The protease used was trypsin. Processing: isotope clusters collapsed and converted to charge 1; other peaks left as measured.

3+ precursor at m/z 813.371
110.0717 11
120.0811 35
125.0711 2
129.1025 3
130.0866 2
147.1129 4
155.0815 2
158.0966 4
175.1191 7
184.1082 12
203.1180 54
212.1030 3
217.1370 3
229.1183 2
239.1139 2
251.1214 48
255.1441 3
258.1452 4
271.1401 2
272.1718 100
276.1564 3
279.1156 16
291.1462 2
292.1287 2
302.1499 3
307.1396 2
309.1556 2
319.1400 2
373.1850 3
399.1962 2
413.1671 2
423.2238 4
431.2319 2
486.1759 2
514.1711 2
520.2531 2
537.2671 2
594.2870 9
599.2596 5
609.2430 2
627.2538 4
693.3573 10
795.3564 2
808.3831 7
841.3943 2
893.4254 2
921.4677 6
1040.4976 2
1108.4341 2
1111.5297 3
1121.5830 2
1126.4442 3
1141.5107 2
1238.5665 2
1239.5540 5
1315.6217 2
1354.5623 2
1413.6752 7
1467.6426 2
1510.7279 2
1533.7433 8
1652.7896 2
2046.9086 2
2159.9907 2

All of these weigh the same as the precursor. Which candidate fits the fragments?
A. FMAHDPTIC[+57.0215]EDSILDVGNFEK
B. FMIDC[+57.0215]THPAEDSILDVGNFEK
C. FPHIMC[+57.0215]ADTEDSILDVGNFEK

B. For the b and y ions, the match counts are 11 for A, 13 for B and 10 for C.

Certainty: 0.99
Peak assignments: 110.0717 is imm H, 120.0811 is imm F, 129.1025 is y1-H2O, 130.0866 is y1-NH3, 147.1129 is y1, 251.1214 is a2, 258.1452 is y2-H2O, 271.1401 is int VGN, 276.1564 is y2, 279.1156 is b2, 319.1400 is int GNF, 413.1671 is int PAED, 423.2238 is y3, 514.1711 is int DC[+57.0215]TH, 537.2671 is y4, 594.2870 is y5, 693.3573 is y6, 808.3831 is y7, 921.4677 is y8, 1121.5830 is y10, 1533.7433 is y14, 1652.7896 is y15-H2O, 2046.9086 is y18, 2159.9907 is y19